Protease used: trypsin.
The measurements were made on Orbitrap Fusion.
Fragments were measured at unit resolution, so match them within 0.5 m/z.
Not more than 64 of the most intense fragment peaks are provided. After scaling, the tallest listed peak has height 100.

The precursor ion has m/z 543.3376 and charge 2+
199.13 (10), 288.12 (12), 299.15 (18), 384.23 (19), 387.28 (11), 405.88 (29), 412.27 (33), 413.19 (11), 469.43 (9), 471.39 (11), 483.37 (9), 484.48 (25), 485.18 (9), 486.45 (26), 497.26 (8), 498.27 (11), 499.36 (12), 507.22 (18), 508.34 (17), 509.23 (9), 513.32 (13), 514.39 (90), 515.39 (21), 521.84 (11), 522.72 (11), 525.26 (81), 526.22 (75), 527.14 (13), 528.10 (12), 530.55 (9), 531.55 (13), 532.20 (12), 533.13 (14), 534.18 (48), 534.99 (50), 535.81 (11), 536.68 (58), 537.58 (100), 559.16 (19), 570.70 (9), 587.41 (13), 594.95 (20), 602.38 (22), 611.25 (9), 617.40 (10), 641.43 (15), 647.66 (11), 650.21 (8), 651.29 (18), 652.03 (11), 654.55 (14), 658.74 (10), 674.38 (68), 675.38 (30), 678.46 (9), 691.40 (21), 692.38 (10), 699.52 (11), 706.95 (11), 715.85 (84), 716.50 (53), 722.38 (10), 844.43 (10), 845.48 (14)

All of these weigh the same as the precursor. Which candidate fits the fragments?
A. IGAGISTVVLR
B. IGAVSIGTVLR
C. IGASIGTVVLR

A, that is, IGAGISTVVLR.

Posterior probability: 99%
Fragment assignments: y2+ at 288.12; b4+ at 299.15; y3+ at 387.28; b5+ at 412.27; b5+ 13C at 413.19; y4+ at 486.45; b6+ at 499.36; parent-H2O++ at 534.18; y5+ at 587.41; y6+ at 674.38; y6+ 13C at 675.38; b8+ at 699.52; y8+ at 844.43